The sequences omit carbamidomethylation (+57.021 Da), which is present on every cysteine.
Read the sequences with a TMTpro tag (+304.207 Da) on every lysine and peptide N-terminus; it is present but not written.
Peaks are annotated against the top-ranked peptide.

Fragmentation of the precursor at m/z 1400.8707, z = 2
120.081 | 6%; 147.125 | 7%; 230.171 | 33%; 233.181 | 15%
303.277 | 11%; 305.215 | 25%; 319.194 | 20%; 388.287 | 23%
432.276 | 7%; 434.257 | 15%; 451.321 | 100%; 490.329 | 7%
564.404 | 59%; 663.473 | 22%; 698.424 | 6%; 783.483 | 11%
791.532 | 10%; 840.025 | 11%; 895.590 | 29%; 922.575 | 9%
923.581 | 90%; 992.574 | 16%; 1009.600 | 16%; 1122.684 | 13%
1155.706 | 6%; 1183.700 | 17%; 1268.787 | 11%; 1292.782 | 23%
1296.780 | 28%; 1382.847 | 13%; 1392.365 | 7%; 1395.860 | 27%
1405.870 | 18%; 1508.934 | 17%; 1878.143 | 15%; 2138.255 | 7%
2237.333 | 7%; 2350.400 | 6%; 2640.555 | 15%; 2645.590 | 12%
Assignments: y1+ +K 451.321, y2+ +I 564.404, y3+ +V 663.473, y4+ +Q 791.532, y5+ +W(+31.99) 1009.600, y6+ +L 1122.684, y8+ +GL 1292.782, y9+ +L 1405.870, y13+ 1878.143, b1+ +E 434.257, b3+ +GK 923.581, b5+ +PY 1183.700, b6+ +L 1296.780, b7+ +V 1395.860, b8+ +L 1508.934, b9++ +G 783.483, b10++ +L 840.025, b13+ +LW(+31.99)Q 2138.255, b14+ +V 2237.333, b15+ +I 2350.400, y5-NH3+ 992.574, a3+ 895.590, a5+ 1155.706, a6+ 1268.787, internal-GK 490.329, whole tag 305.215
Candidate: EGKPYLVLGLLW(+31.99)QVIK [probable]
Modifications: dioxidation on W12; Calculated monoisotopic mass: 2799.7084 Da; Precursor mass error: +6.6 ppm; Backbone bonds with an ion: 13 of 15; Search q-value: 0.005; Protein match: Plastin-2 (LCP1, P13796); Position in protein: 218-233; Neutral mass: 2799.727 Da; Residues whose order the peaks leave open: G2-K3, P4-Y5

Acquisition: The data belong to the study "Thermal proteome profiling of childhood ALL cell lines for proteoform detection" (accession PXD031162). The sample derives from Homo sapiens. For digestion, trypsin was used. Peptides were fragmented with HCD and the spectra were recorded on Q Exactive HF.